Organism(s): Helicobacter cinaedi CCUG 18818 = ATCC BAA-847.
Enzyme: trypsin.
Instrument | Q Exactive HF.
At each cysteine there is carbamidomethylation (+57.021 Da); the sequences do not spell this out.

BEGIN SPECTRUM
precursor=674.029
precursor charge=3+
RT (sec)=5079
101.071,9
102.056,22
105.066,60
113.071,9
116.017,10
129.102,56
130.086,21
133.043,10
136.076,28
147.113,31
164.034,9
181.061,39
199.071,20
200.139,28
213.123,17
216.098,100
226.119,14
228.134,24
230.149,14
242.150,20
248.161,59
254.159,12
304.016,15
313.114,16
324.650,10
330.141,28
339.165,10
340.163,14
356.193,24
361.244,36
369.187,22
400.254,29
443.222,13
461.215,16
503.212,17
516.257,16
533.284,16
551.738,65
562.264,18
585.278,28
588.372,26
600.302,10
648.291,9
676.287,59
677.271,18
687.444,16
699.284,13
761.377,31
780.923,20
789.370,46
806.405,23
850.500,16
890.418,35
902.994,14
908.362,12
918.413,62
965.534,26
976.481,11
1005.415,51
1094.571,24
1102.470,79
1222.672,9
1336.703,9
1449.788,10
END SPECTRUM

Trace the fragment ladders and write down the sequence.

For precursor m/z 674.029 and charge 3+: neutral mass 2019.065 Da.

y ladder, read from the C-terminal end, beginning with water plus a proton (19.018):
y1 147.113: +128.095 = K
y2 248.161: +101.048 = T
y3 361.244: +113.083 = L/I
y5 588.372: +227.128 = tentatively A + R, or L/I + N, or Q + V, order unknown
y6 687.444: +99.072 = V
y7 850.500: +163.056 = Y
y8 965.534: +115.034 = D
y9 1094.571: +129.037 = E
y10 1222.672: +128.101 = K
y11 1336.703: +114.031 = N
y12 1449.788: +113.085 = L/I
Last y ion to MH+: 570.28 = a gap of unknown composition

b series, N-terminal residue first, counted from a proton (1.007):
b2 216.098: +215.091 = tentatively N + T, or Q + S, order unknown
b3 330.141: +114.043 = N
b4 443.222: +113.081 = L/I

The complement of y 1449.788 lies 128.07 from b 443.222: Q

What the steps support is {215.091}NLQLNKEDYV{227.128}LTK; they leave the rest open. Leu and Ile weigh the same, so both are written L.

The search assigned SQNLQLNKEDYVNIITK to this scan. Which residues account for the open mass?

- SQ: calculated 215.091, observed 215.091
- NI: calculated 227.127, observed 227.128
Peptide mass: 2019.064 Da (calculated).

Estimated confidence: secure, 99%
Annotation: 147.113 [y_1], 248.161 [y_2], 361.244 [y_3], 588.372 [y_5], 687.444 [y_6], 850.500 [y_7], 965.534 [y_8], 1094.571 [y_9], 1222.672 [y_10], 1336.703 [y_11], 1449.788 [y_12], 902.994 [y_15²⁺], 216.098 [b_2], 330.141 [b_3], 443.222 [b_4], 129.102 [y_1-H2O], 130.086 [y_1-NH3], 230.149 [y_2-H2O], 780.923 [y_13-NH3²⁺], 199.071 [b_2-NH3], 313.114 [b_3-NH3], 356.193 [int QNL], 101.071 [immonium Q], 102.056 [immonium E], 136.076 [immonium Y]